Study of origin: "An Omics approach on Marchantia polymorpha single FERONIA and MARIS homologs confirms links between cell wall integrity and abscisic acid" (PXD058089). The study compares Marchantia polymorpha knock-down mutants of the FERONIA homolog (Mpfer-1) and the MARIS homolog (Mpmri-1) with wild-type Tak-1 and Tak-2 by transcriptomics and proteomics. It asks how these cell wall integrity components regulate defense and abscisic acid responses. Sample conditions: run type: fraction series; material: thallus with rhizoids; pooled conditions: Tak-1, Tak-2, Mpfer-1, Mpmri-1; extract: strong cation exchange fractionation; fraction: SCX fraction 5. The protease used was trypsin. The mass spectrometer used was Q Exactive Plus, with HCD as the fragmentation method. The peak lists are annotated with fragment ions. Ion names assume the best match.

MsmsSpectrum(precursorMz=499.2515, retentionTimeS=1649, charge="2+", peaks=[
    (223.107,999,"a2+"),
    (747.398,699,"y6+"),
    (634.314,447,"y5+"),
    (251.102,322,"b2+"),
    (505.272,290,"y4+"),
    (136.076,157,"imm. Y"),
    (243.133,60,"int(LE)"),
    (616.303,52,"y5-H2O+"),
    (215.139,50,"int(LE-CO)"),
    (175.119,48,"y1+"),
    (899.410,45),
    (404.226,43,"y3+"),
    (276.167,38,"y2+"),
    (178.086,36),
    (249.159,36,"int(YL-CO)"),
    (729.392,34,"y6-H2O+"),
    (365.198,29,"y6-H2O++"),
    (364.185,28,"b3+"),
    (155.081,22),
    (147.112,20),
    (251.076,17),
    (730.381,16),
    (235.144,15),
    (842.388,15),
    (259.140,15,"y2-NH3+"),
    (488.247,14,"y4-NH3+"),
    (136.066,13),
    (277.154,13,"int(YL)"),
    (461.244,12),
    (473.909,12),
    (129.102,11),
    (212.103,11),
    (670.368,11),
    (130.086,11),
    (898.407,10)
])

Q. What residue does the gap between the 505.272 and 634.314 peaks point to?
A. The residue mass of glutamate (E) is 129.043, which matches the gap of 129.042.

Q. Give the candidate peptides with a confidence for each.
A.
#1 SYLETQTR - almost certain, 99%